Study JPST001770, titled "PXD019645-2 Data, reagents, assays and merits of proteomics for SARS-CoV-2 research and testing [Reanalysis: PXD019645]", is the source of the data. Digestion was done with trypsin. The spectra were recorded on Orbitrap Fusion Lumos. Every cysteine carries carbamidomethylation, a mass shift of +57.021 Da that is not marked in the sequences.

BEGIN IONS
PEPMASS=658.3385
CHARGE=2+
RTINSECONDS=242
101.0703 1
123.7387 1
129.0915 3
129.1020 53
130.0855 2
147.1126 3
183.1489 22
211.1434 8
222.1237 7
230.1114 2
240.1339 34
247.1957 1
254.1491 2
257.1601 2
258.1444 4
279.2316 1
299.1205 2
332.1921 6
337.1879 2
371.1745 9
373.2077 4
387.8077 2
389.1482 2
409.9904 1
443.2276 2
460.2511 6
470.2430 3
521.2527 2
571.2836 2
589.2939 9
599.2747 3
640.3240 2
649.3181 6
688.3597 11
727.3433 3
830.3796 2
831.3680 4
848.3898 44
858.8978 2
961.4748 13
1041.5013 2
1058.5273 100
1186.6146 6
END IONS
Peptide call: EKPICVEQGQK (99%)
Modified residues: only the fixed ones | Error: +1.7 ppm | Matched intensity: 90% | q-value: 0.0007 | Order taken from the database: none
Annotated peaks: Imm-Q 101.0703 | y1-H2O 129.1020 | y1-NH3 130.0855 | y1 147.1126 | internal PI-CO 183.1489 | internal PI 211.1434 | b2-H2O 240.1339 | y2-H2O 257.1601 | b2 258.1444 | y3 332.1921 | b3-H2O 337.1879 | internal PIC 371.1745 | internal CVE 389.1482 | y4-NH3 443.2276 | y4 460.2511 | internal PICV 470.2430 | b9²⁺ 521.2527 | y5-H2O 571.2836 | y5 589.2939 | y6 688.3597 | internal PICVEQ 727.3433 | y7-H2O 830.3796 | y7-NH3 831.3680 | y7 848.3898 | y8 961.4748 | b9 1041.5013 | y9 1058.5273 | y10 1186.6146